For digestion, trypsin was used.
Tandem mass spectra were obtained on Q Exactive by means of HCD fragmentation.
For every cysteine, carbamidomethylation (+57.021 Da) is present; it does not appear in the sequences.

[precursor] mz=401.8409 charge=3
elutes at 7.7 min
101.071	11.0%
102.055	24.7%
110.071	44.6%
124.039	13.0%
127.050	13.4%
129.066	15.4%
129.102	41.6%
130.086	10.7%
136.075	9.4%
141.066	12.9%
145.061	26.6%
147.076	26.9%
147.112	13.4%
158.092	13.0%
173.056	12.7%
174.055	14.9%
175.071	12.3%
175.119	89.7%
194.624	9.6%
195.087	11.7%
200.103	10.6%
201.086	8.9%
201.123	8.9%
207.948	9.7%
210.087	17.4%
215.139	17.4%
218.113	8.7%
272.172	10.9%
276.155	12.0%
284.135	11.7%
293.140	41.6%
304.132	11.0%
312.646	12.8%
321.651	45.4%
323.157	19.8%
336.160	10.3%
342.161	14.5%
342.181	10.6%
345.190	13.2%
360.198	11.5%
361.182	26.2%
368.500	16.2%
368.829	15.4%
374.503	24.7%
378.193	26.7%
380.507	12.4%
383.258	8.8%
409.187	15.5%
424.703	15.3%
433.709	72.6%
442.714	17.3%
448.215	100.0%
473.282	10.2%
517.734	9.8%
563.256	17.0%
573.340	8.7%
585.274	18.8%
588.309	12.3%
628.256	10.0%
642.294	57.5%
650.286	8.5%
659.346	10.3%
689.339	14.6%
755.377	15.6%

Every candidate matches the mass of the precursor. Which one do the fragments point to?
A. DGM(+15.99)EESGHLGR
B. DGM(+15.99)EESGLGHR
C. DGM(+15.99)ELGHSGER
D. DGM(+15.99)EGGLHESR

DGM(+15.99)ELGHSGER, choice C.

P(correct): 99%
Annotated peaks: 102.055 = immonium E | 110.071 = immonium H | 145.061 = a2 | 158.092 = y1-NH3 | 173.056 = b2 | 175.119 = y1 | 195.087 = int(GH) | 284.135 = y5-H2O++ | 293.140 = y5++ | 312.646 = y6-H2O++ | 321.651 = y6++ | 361.182 = y3 | 378.193 = y7++ | 380.507 = parent-CH4SO+++ | 433.709 = y8-H2O++ | 442.714 = y8++ | 448.215 = y4 | 585.274 = y5 | 642.294 = y6 | 755.377 = y7